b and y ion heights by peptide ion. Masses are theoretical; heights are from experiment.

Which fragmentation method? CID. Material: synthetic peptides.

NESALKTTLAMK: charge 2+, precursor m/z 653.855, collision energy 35
(532.313,100) <y10^2>,
(976.586,55) <y9>,
(792.465,42) <y7>,
(664.370,41) <y6>,
(905.549,36) <y8>,
(1063.618,32) <y10>,
(1029.557,19) <b10>,
(515.246,18) <b5>,
(515.282,18) <b10^2>,
(596.834,17) <y11^2>,
(244.093,17) <b2>,
(563.322,12) <y5>,
(1160.598,12) <b11>,
(278.153,11) <y2>,
(349.190,10) <y3>,
(488.797,8) <y9^2>,
(744.389,7) <b7>,
(958.520,7) <b9>,
(331.125,7) <b3>,
(402.162,7) <b4>,
(845.436,5) <b8>,
(462.274,5) <y4>,
(643.341,4) <b6>,
(453.278,4) <y8^2>,
(580.803,3) <b11^2>,
(396.736,1) <y7^2>,
(423.222,1) <b8^2>,
(322.174,1) <b6^2>

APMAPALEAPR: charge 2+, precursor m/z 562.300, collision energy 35
(753.425,100) <y7>,
(371.175,30) <b4>,
(526.781,19) <y10^2>,
(824.462,19) <y8>,
(343.209,16) <y3>,
(300.138,16) <b3>,
(955.503,13) <y9>,
(377.216,13) <y7^2>,
(472.251,6) <y4>,
(585.336,4) <y5>,
(781.391,4) <b8>,
(656.373,4) <y6>,
(412.735,3) <y8^2>,
(652.349,3) <b7>,
(478.255,3) <y9^2>,
(272.172,2) <y2>,
(539.265,2) <b6>,
(852.428,2) <b9>,
(169.097,1) <b2>,
(468.228,1) <b5>,
(175.119,1) <y1>,
(1052.556,1) <y10>,
(949.481,1) <b10>,
(328.690,1) <y6^2>,
(293.171,1) <y5^2>

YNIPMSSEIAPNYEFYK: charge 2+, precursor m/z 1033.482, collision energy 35
(838.387,100) <y14^2>,
(960.446,87) <y7>,
(1675.767,39) <y14>,
(1106.519,32) <b10>,
(894.929,25) <y15^2>,
(1144.567,18) <y9>,
(1360.642,10) <y11>,
(1447.674,10) <y12>,
(922.398,9) <b8>,
(1273.610,9) <y10>,
(749.350,5) <y5>,
(863.393,5) <y6>,
(586.287,4) <y4>,
(793.355,4) <b7>,
(706.323,4) <b6>,
(391.198,4) <b3>,
(1919.852,3) <b16>,
(457.245,3) <y3>,
(619.291,3) <b5>,
(1609.720,3) <b14>,
(1578.714,3) <y13>,
(1480.678,3) <b13>,
(488.250,2) <b4>,
(1756.789,2) <b15>,
(1317.614,2) <b12>,
(1203.571,2) <b11>,
(724.341,2) <y12^2>,
(310.176,2) <y2>,
(572.787,1) <y9^2>,
(1902.894,1) <y16>,
(1788.851,1) <y15>,
(516.245,1) <y8^2>,
(637.309,1) <y10^2>,
(1035.482,1) <b9>

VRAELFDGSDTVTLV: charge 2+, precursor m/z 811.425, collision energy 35
(752.886,100) <b14^2>,
(1290.632,54) <b12>,
(696.344,35) <b13^2>,
(1391.680,16) <b13>,
(831.436,15) <b7>,
(716.409,15) <b6>,
(569.341,10) <b5>,
(645.820,9) <b12^2>,
(332.218,9) <y3>,
(1191.564,8) <b11>,
(1090.516,7) <b10>,
(596.286,7) <b11^2>,
(647.361,6) <y6>,
(975.489,5) <b9>,
(761.891,5) <y14^2>,
(906.441,5) <y9>,
(456.257,5) <b4>,
(1053.510,4) <y10>,
(791.415,3) <y8>,
(888.457,3) <b8>,
(1166.594,2) <y11>,
(1366.674,2) <y13>,
(532.334,1) <y5>,
(256.177,1) <b2>,
(231.170,1) <y2>,
(431.286,1) <y4>,
(327.214,1) <b3>,
(1504.764,1) <b14>,
(488.248,1) <b9^2>,
(1295.637,1) <y12>,
(416.222,1) <b7^2>,
(1522.775,1) <y14>

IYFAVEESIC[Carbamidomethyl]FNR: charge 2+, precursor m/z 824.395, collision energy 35
(796.377,100) <y6>,
(596.261,66) <y4>,
(1054.462,52) <y8>,
(925.420,27) <y7>,
(709.345,20) <y5>,
(686.322,17) <y11^2>,
(1153.531,17) <y9>,
(594.329,17) <b5>,
(436.230,16) <y3>,
(723.371,16) <b6>,
(852.414,15) <b7>,
(1224.568,13) <y10>,
(1371.636,11) <y11>,
(1212.561,11) <b10>,
(1052.530,10) <b9>,
(939.446,10) <b8>,
(495.260,8) <b4>,
(289.162,8) <y2>,
(424.223,7) <b3>,
(1473.672,5) <b12>,
(1359.629,5) <b11>,
(277.155,4) <b2>,
(577.269,1) <y9^2>,
(398.692,1) <y6^2>,
(527.735,1) <y8^2>,
(1534.699,1) <y12>,
(463.213,1) <y7^2>

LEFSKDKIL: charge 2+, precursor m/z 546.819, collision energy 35
(481.271,100) <b8^2>,
(425.755,51) <y7^2>,
(850.503,49) <y7>,
(243.134,31) <b2>,
(848.451,25) <b7>,
(490.277,21) <y8^2>,
(703.435,16) <y6>,
(720.356,14) <b6>,
(245.186,9) <y2>,
(961.535,7) <b8>,
(616.403,5) <y5>,
(488.308,5) <y4>,
(373.281,4) <y3>,
(390.202,4) <b3>,
(424.729,4) <b7^2>,
(979.546,3) <y8>,
(477.234,3) <b4>,
(605.329,2) <b5>,
(303.168,1) <b5^2>,
(352.221,1) <y6^2>,
(308.705,1) <y5^2>

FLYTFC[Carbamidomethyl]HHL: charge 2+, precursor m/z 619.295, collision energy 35
(489.219,100) <y7^2>,
(977.430,62) <y7>,
(814.366,47) <y6>,
(553.747,36) <b8^2>,
(713.319,26) <y5>,
(261.160,22) <b2>,
(566.250,20) <y4>,
(545.761,17) <y8^2>,
(424.223,11) <b3>,
(406.220,6) <y3>,
(525.271,6) <b4>,
(269.161,5) <y2>,
(357.163,5) <y5^2>,
(407.687,4) <y6^2>,
(969.429,3) <b7>,
(1090.514,2) <y8>,
(832.370,2) <b6>,
(672.339,2) <b5>,
(1106.488,1) <b8>,
(485.218,1) <b7^2>

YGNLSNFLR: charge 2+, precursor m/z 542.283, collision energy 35
(636.346,100) <y5>,
(335.135,29) <b3>,
(448.219,23) <b4>,
(749.430,23) <y6>,
(549.314,19) <y4>,
(863.473,14) <y7>,
(435.271,9) <y3>,
(920.495,9) <y8>,
(288.203,9) <y2>,
(432.240,8) <y7^2>,
(221.092,6) <b2>,
(175.119,6) <y1>,
(535.251,4) <b5>,
(909.446,4) <b8>,
(796.362,2) <b7>,
(649.294,2) <b6>,
(460.751,1) <y8^2>,
(375.219,1) <y6^2>

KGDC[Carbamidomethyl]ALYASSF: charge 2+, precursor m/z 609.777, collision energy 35
(879.403,100) <b8>,
(808.366,93) <b7>,
(966.435,89) <b9>,
(645.302,74) <b6>,
(574.251,68) <y5>,
(1053.467,65) <b10>,
(253.118,45) <y2>,
(411.187,34) <y4>,
(340.150,25) <y3>,
(527.237,24) <b10^2>,
(440.205,11) <b8^2>,
(483.721,10) <b9^2>,
(687.335,8) <y6>,
(532.218,8) <b5>,
(758.372,5) <y7>,
(461.181,4) <b4>,
(1090.451,3) <y10>,
(404.687,2) <b7^2>,
(918.403,1) <y8>,
(323.155,1) <b6^2>,
(301.151,1) <b3>,
(186.124,1) <b2>